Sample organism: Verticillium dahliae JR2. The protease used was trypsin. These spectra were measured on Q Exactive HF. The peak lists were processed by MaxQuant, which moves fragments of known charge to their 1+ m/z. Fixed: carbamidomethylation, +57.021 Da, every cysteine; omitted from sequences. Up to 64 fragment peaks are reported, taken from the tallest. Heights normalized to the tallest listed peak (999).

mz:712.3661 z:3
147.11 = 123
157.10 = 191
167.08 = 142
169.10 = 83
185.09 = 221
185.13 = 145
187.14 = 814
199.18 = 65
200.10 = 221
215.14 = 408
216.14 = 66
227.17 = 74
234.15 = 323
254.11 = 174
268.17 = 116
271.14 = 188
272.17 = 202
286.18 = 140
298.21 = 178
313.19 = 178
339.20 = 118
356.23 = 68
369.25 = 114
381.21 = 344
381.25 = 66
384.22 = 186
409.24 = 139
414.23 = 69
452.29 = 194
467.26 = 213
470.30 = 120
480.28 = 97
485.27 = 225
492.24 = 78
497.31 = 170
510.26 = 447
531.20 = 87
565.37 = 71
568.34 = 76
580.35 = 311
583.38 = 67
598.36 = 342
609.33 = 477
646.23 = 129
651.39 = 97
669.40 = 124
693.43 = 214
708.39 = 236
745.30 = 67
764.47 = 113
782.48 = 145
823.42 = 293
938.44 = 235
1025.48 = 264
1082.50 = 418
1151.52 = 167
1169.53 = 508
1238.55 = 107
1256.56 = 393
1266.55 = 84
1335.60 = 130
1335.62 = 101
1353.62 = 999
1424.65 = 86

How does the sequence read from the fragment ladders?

The precursor at m/z 712.3661, charge 3+, has a neutral mass of 2134.076 Da.

From the C-terminus, the y series, with water plus one proton (19.018) as its origin:
y1 147.11: +128.09 = K
y2 234.15: +87.04 = S
y3 381.21: +147.06 = F
y4 510.26: +129.05 = E
y5 609.33: +99.07 = V
y6 708.39: +99.06 = V
y7 823.42: +115.03 = D
y8 938.44: +115.02 = D
y9 1025.48: +87.04 = S
y10 1082.50: +57.02 = G
y11 1169.53: +87.03 = S
y12 1256.56: +87.03 = S
y13 1353.62: +97.06 = P
y14 1424.65: +71.03 = A
Subtract the last y ion from the whole peptide (MH+): 710.43 = a gap, not read here

Here is the b series, read from the N-terminus and starting from a proton (1.007):
b2 215.14: +214.13 = maybe L/I + T; order not shown
b3 286.18: +71.04 = A
b4 414.23: +128.05 = Q
b5 485.27: +71.04 = A
b6 598.36: +113.09 = L/I
b8 782.48: +184.12 = maybe A + L/I; order not shown

Joining the ladders at b 598.36 and y 1424.65: 113.08 = L/I

Result: <214.13>AQALLAPSSGSDDVVEFSK, incomplete where a mass is shown. Any L could be I.

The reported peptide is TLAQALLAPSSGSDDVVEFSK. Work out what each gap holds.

214.13 Da is TL, whose residues add up to 214.132.
Peptide mass: 2134.079 Da (calculated).

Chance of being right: 0.99
Fragment ions: 147.11 y1; 157.10 PS-CO internal; 167.08 PS-H2O internal; 169.10 AP internal; 185.09 PS internal; 185.13 LA internal; 187.14 a2; 199.18 LL-CO internal; 200.10 AQ internal; 215.14 b2; 216.14 y2-H2O; 227.17 LL internal; 234.15 y2; 268.17 b3-H2O; 271.14 AQA internal; 286.18 b3; 298.21 ALL internal; 313.19 LAQ internal; 369.25 ALLA internal; 381.21 y3; 384.22 LAQA internal; 414.23 b4; 467.26 b5-H2O; 485.27 b5; 510.26 y4; 531.20 PSSGSD internal; 580.35 b6-H2O; 598.36 b6; 609.33 y5; 693.43 b7-H2O; 708.39 y6; 764.47 b8-H2O; 782.48 b8; 823.42 y7; 938.44 y8; 1025.48 y9; 1082.50 y10; 1151.52 y11-H2O; 1169.53 y11; 1238.55 y12-H2O; 1256.56 y12; 1335.60 y13-H2O; 1353.62 y13; 1424.65 y14